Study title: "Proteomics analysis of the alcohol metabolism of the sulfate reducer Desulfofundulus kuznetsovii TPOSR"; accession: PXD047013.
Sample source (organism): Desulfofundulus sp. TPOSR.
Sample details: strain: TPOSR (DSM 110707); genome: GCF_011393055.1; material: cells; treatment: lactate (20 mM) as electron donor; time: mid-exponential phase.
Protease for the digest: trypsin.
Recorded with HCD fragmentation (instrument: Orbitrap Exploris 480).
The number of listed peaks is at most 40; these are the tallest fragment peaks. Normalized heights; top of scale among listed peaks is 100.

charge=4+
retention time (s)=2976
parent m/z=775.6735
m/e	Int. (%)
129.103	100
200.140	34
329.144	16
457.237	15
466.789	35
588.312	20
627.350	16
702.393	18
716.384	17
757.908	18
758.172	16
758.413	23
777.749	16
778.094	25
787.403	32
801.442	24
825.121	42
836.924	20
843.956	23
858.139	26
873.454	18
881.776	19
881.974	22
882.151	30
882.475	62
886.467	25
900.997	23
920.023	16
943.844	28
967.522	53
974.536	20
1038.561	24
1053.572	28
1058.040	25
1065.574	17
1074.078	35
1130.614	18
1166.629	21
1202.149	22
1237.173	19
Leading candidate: AKAGEAVAAALAALEPFDERADFLRELVR (confidence 90%)
Modified residues: none; Elemental formula: C138H223N39O42; Mass error: +4.4 ppm; Share of listed intensity explained: 47%; Cleavages seen: 13 of 28; Precursor neutral mass: 3098.665 Da
Peak annotations: 200.140 (b2); 457.237 (b5); 466.789 (y7^2); 588.312 (y14^3); 627.350 (b7); 702.393 (y11^2); 716.384 (y18^3); 777.749 (y20^3); 801.442 (y21^3); 825.121 (y22^3); 858.139 (y23^3); 873.454 (y14-NH3^2); 881.974 (y14^2); 943.844 (y26^3); 967.522 (y27^3); 1038.561 (y17^2); 1065.574 (y18-NH3^2); 1074.078 (y18^2); 1130.614 (y19^2); 1237.173 (y22^2)